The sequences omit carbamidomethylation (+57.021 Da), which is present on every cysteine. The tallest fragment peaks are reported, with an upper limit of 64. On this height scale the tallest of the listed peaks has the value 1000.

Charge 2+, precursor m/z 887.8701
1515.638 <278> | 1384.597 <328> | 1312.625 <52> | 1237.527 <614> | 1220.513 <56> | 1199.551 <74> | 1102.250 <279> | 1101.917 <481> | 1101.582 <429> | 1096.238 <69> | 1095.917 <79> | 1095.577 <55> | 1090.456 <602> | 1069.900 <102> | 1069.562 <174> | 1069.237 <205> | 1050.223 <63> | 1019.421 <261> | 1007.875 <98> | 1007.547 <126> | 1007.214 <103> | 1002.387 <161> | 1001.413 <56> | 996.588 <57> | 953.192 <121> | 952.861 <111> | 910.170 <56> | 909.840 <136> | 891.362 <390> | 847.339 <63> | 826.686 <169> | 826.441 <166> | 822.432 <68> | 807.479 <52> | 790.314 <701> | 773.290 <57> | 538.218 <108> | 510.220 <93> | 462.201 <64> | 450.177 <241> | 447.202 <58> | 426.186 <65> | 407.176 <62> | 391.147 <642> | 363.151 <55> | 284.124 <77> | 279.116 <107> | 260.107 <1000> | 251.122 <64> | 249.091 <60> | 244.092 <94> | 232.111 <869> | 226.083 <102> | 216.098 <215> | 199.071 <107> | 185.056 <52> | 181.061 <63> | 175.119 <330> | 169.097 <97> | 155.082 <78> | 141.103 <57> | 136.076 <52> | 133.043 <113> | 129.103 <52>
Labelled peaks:
* 175.12 = y1 +R
* 450.18 = y3 +CD
* 790.31 = y6 +PQD
* 891.36 = y7 +T
* 1019.42 = y8 +Q
* 1090.46 = y9 +A
* 1237.53 = y10 +F
* 1384.60 = y11 +F
* 1515.64 = y12 +M
* 260.11 = b2 +CV
* 391.15 = b3 +M
* 538.22 = b4 +F
* 773.29 = y6-NH3
* 1001.41 = y8-H2O
* 1002.39 = y8-NH3
* 133.04 = a1
* 232.11 = a2
* 363.15 = a3
* 510.22 = a4
* 216.10 = int(QD-CO)
* 244.09 = int(QD)
* 251.12 = int(MF-CO)
* 279.12 = int(MF)
* 426.19 = int(MFF)
Putative peptide: CVMFFAQTPQDCDR (almost certain)
Chemical formula: C74H111N21O24S3; Mass error: -0.9 ppm; Share of listed intensity explained: 63%; Bond coverage: 9 of 13; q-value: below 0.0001; Protein match: Peptidase M54 (MXAN_0282, Q1DFL1); Taxon: Myxococcus xanthus; Measured neutral mass: 1773.726 Da

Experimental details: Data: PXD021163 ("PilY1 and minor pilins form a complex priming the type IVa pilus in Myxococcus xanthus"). This sample is of Myxococcus xanthus DK 1622 origin. Sample details: strain: DK1622 derivative. The proteins had been digested by trypsin. The data come from Q Exactive.